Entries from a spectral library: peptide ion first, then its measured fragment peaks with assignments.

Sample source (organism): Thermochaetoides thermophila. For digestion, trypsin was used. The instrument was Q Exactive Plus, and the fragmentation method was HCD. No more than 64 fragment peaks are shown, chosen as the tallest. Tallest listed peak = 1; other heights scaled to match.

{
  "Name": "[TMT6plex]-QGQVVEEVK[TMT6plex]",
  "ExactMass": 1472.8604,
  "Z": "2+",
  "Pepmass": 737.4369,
  "productMz": [1319.749,1318.749,1317.743,1316.741,1315.740,1301.727,1300.731,1299.724,1298.719,1244.702,1227.678,1116.642,1115.631,1098.597,1081.574,1070.590,1059.621,1042.602,999.530,998.524,971.532,961.526,931.565,906.448,870.487,842.488,832.497,741.444,733.428,728.926,728.433,715.421,714.436,713.447,660.377,642.376,641.373,614.381,604.386,595.036,543.308,542.305,515.312,475.343,432.275,415.249,376.275,358.228,330.233,248.180,247.196,230.170,229.166,188.159,186.152,175.155,175.118,173.472,173.462,173.149,155.125,146.638,146.527,110.071],
  "height": [1.000,0.855,0.530,0.529,0.097,0.132,0.071,0.063,0.035,0.195,0.047,0.516,0.032,0.304,0.023,0.050,0.082,0.027,0.479,0.025,0.071,0.026,0.257,0.030,0.313,0.050,0.481,0.339,0.377,0.549,0.166,0.049,0.036,0.047,0.024,0.458,0.027,0.122,0.295,0.024,0.470,0.027,0.110,0.302,0.034,0.138,0.490,0.445,0.177,0.040,0.026,0.664,0.027,0.025,0.029,0.047,0.038,0.063,0.060,0.098,0.023,0.031,0.024,0.026],
  "annotation": ["","","","","","","","","","","","y8","","b8","b8-NH3","","y7","y7-NH3","b7","","a7","","y6","","b6","a6","y5","b5","y4","precursor-NH3++","precursor-H2O++","y4-H2O","","a5","","b4","","a4","y3","","b3","","a3","y2","","b2","y1","b1","a1","","","cleaved tag","","","","","","","","","","","",""]
}
Confidence in the match: high

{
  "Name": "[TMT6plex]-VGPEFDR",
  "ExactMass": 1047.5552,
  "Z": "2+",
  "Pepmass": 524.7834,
  "productMz": [922.443,894.444,893.539,893.447,892.447,891.437,890.534,890.436,889.534,876.421,874.451,873.443,819.400,802.465,776.453,764.371,759.424,731.429,720.331,703.305,663.309,646.282,645.423,617.299,612.355,611.352,584.360,546.219,515.823,515.780,503.774,502.322,502.278,489.197,483.312,437.214,420.187,402.177,386.259,329.238,306.681,301.243,290.145,284.123,273.119,263.102,255.108,242.160,230.170,229.166,227.102,186.153,175.119,173.149,172.071,158.092,158.056,157.108,149.561,149.553,120.081,116.070,115.086,112.087],
  "height": [0.016,0.774,0.019,0.436,0.191,0.155,0.032,0.048,0.021,0.094,0.488,0.024,0.147,0.032,0.015,0.016,0.122,0.078,0.430,0.059,0.090,0.019,0.026,0.016,0.558,0.027,0.126,0.026,0.024,0.065,0.036,0.020,0.023,0.018,0.015,0.237,0.071,0.016,0.232,0.313,0.016,0.223,0.028,0.035,0.132,0.047,0.035,0.023,0.447,0.017,0.016,0.029,1.000,0.050,0.019,0.113,0.029,0.016,0.021,0.025,0.157,0.049,0.024,0.066],
  "annotation": ["","","","","","","","","","","b6","","","","","","b5","a5","y6","y6-NH3","y5","y5-NH3","","","b4","","a4","","","precursor-H2O++","","","","internal PEFD","b3","y3","y3-NH3","","b2","b1","","a1","y2","internal GPE","y2-NH3","internal FD","","","cleaved tag","","internal PE","","y1","","","y1-NH3","","y1-H2O","","","Imm-F","","","Imm-R-NH3"]
}
Confidence in the match: high

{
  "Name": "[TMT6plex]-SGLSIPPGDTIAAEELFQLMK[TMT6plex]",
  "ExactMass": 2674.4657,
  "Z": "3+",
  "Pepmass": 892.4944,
  "productMz": [1931.593,1408.763,1369.662,1338.743,1337.724,1267.699,1266.694,1161.101,1154.626,1137.650,1136.618,1094.535,1053.580,1008.607,995.031,981.449,953.454,895.524,877.494,852.408,824.414,784.474,748.456,747.453,731.431,730.443,723.364,705.394,687.422,686.419,669.876,669.411,666.362,659.427,652.328,634.359,625.351,620.398,611.855,581.294,577.814,574.338,568.808,563.279,553.295,507.314,487.307,472.239,468.207,450.197,443.213,389.216,376.274,367.159,343.252,330.128,276.133,259.091,248.179,230.170,201.086,173.468,136.075,120.080],
  "height": [0.043,0.059,0.024,0.107,0.076,0.123,0.051,0.023,0.138,0.102,0.088,0.059,0.066,0.118,0.033,0.150,0.025,0.341,0.023,0.125,0.033,0.046,0.290,0.024,0.069,0.027,0.065,0.054,1.000,0.058,0.086,0.113,0.023,0.102,0.144,0.067,0.138,0.275,0.024,0.029,0.174,0.174,0.034,0.037,0.032,0.459,0.038,0.022,0.109,0.095,0.026,0.029,0.360,0.070,0.022,0.033,0.030,0.041,0.039,0.121,0.033,0.294,0.023,0.075],
  "annotation": ["","y10","","b12","y9","b11","y8","","b10","y7","b10-H2O","","b9","y6","y16++","","","y5","","","","b6","y4","","y4-NH3","y4-H2O","","","b5","","","b5-H2O","","a5","","","","y3","","internal PPGDTI","","b4","","","","y2","b3","","internal PPGDT","","internal AEEL","internal LFQ","y1","internal PPGD","","internal AEE","internal FQ","internal EE","","cleaved tag","internal AE","","","Imm-F"]
}
Confidence in the match: high

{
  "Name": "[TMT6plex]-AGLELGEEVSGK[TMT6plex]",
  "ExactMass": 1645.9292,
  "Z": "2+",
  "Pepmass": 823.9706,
  "productMz": [1492.816,1489.806,1488.806,1474.802,1472.787,1471.784,1418.763,1417.765,1346.740,1289.689,1217.589,1214.638,1176.630,1137.447,1127.614,1102.560,1099.617,1047.585,1028.541,974.503,967.375,965.502,964.512,945.518,944.522,934.501,899.500,877.481,875.437,859.479,814.963,807.351,802.423,802.086,801.759,770.458,748.441,713.436,692.321,685.442,673.386,661.302,619.396,600.354,578.282,572.359,546.276,520.328,471.312,443.316,433.295,397.521,376.274,358.228,343.252,301.207,273.211,248.180,230.170,175.118,173.467,173.149,136.075,110.071],
  "height": [0.810,0.976,0.369,0.074,0.115,0.098,0.206,0.199,0.262,0.115,0.347,0.109,0.274,0.173,0.311,0.085,0.096,0.505,0.415,0.161,0.157,0.077,0.075,0.131,0.127,0.623,0.209,0.107,0.354,0.080,0.446,0.340,0.116,0.208,0.145,0.161,0.218,0.342,0.142,0.076,0.073,0.114,0.277,0.899,0.099,0.081,0.251,0.501,0.307,0.163,0.172,0.087,0.358,0.184,0.095,0.296,0.110,0.296,1.000,0.157,0.707,0.092,0.098,0.085],
  "annotation": ["","","","","","","","","y11","","","b10","y9","","b9","","a9","y8","b8","","","","","","","y7","b7","y6","","","precursor-H2O++","","","","","b6","y5","b5","","a5","","","y4","b4","","a4","","y3","b3","a3","y2","","y1","b2","","b1","a1","","cleaved tag","","","","",""]
}
Confidence in the match: high

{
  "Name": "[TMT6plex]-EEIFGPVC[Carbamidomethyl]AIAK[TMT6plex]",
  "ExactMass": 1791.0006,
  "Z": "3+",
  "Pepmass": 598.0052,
  "productMz": [1232.616,1161.576,1070.570,1034.548,1001.549,973.554,935.480,920.578,902.479,890.531,867.569,864.444,805.427,804.426,791.463,768.502,748.406,747.395,745.399,720.408,717.932,678.364,668.398,659.394,631.432,603.878,601.338,594.871,583.327,573.343,560.395,539.356,535.788,501.278,492.302,490.829,488.254,487.280,451.743,447.311,446.309,434.287,432.725,403.217,384.753,376.274,374.706,345.158,323.170,266.149,232.074,230.169,229.118,226.154,204.079,197.128,183.149,173.464,169.133,159.091,157.133,155.081,133.043,120.080],
  "height": [0.052,0.038,0.038,0.028,0.215,0.083,0.147,0.026,0.027,0.034,0.025,0.100,1.000,0.045,0.240,0.024,0.319,0.028,0.035,0.023,0.042,0.179,0.081,0.029,0.278,0.045,0.253,0.043,0.029,0.031,0.385,0.346,0.025,0.029,0.023,0.041,0.098,0.038,0.055,0.765,0.033,0.079,0.021,0.059,0.044,0.327,0.027,0.026,0.048,0.090,0.062,0.093,0.028,0.039,0.041,0.023,0.025,0.034,0.120,0.081,0.032,0.030,0.111,0.072],
  "annotation": ["b9","b8","","","b7","a7","","","b6","y6","","","b5","","y5","","b4","","","a4","","","","","y4","","b3","","b3-H2O","a3","y3","","","","","","b2","","","y2","","","","","","y1","","internal C[Carbamidomethyl]AI","","","internal C[Carbamidomethyl]A","cleaved tag","","","internal C[Carbamidomethyl]A-CO","internal PV","","","internal PV-CO","","","internal GP","Imm-C(cam)","Imm-F"]
}
Confidence in the match: high